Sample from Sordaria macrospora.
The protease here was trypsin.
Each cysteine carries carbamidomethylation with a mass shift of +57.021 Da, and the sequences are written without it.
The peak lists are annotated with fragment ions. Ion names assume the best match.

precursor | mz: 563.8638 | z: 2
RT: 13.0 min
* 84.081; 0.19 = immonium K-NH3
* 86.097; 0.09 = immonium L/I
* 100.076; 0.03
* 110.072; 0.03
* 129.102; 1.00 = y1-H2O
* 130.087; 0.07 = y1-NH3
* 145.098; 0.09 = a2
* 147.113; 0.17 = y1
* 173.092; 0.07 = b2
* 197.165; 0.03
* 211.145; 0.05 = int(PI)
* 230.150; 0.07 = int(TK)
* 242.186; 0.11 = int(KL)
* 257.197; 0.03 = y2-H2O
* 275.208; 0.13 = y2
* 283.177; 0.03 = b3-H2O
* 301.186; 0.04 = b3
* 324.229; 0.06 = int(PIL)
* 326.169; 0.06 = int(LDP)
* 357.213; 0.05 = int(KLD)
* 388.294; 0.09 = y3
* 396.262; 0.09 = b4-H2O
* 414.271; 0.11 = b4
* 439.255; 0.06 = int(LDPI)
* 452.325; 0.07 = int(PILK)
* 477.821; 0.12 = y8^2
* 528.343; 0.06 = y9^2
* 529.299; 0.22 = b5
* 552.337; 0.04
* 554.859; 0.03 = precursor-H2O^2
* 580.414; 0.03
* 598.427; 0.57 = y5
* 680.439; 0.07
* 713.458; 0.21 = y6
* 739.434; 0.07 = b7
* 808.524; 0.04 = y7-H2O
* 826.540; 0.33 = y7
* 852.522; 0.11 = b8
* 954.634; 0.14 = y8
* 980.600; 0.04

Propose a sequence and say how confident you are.
ATKLDPILKK (confident)